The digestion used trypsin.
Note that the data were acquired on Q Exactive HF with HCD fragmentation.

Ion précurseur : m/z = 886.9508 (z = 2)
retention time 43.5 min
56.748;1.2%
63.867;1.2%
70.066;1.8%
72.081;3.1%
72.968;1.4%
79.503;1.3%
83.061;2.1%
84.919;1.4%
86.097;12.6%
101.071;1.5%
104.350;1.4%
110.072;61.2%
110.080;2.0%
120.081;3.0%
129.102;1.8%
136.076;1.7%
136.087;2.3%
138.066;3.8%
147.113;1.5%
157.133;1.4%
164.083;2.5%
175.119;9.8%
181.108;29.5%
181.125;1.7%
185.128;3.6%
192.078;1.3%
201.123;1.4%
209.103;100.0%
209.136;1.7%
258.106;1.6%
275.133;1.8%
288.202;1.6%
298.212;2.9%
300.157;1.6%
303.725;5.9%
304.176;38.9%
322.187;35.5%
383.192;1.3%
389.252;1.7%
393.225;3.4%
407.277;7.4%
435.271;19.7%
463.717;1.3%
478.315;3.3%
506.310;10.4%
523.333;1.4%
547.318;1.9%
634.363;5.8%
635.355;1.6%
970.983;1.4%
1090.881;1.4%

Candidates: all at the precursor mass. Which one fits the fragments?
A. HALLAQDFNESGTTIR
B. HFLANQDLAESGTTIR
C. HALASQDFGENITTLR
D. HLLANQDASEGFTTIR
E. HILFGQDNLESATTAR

Option A, HALLAQDFNESGTTIR.

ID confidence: confident
Ion assignments: {"86.097": "immonium L/I", "101.071": "immonium Q", "110.072": "immonium H", "120.081": "immonium F", "157.133": "int AL-CO", "175.119": "y1+", "181.108": "a2+", "185.128": "int AL", "209.103": "b2+", "288.202": "y2+", "298.212": "int ALL", "304.176": "b3-H2O+", "322.187": "b3+", "389.252": "y3+", "407.277": "a4+", "435.271": "b4+", "478.315": "a5+", "506.310": "b5+", "547.318": "y5+", "634.363": "b6+"}